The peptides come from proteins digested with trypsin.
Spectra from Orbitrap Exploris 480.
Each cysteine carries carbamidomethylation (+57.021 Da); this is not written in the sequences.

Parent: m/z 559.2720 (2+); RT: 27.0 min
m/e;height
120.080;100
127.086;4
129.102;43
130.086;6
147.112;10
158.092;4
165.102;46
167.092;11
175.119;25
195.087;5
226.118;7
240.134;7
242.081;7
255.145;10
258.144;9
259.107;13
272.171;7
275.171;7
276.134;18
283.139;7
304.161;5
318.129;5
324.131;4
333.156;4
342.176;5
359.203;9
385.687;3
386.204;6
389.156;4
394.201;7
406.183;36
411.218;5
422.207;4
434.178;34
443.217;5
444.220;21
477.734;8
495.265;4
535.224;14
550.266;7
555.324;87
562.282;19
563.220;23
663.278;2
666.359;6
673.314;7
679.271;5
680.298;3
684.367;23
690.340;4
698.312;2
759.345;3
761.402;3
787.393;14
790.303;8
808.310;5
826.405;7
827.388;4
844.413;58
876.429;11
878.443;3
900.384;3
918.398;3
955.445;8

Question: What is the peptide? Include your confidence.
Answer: (pyro)-QQGHEPVSPR (0.99)

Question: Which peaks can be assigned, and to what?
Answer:
555.324: y5
406.183: a4
434.178: b4
175.119: y1
563.220: b5
684.367: y6
535.224: a5
255.145: y2-NH3
359.203: y3
272.171: y2
550.266: parent-H2O++
666.359: y6-H2O
411.218: y7++
342.176: y3-NH3
158.092: y1-NH3
324.131: internal-GHE
878.443: y8
759.345: b7